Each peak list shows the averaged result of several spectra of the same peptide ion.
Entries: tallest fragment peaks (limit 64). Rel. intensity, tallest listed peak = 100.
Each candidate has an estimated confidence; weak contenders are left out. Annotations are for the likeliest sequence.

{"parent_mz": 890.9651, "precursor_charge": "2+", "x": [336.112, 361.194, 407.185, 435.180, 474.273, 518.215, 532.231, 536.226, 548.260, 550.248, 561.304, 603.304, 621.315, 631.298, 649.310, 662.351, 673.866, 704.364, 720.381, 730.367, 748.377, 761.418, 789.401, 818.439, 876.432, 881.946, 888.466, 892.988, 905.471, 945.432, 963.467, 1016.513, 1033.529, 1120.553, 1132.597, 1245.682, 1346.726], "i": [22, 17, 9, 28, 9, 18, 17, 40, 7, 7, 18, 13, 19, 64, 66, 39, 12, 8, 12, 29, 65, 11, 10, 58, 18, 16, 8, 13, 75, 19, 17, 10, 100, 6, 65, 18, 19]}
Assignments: 361.19 (y2); 474.27 (y3); 561.30 (y4); 662.35 (y5); 761.42 (y6); 818.44 (y7); 905.47 (y8); 1033.53 (y9); 1132.60 (y10); 1245.68 (y11); 1346.73 (y12); 673.87 (y12 2+); 336.11 (b3); 435.18 (b4); 536.23 (b5); 649.31 (b6); 748.38 (b7); 876.43 (b8); 963.47 (b9); 1016.51 (y9-NH3); 518.22 (b5-H2O); 631.30 (b6-H2O); 730.37 (b7-H2O); 407.19 (a4); 621.32 (a6); 720.38 (a7); 881.95 (prec-H2O 2+)
Likeliest peptide: GDYVTLVQSGVTSIWR
Match probability: 0.99
Alternative assignments: none close
Elemental formula: C80H125N21O25
Calculated mass: 1779.9155 Da
Explained intensity: 89%

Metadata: Material from Zea mays was analysed. The fragmentation method was CID.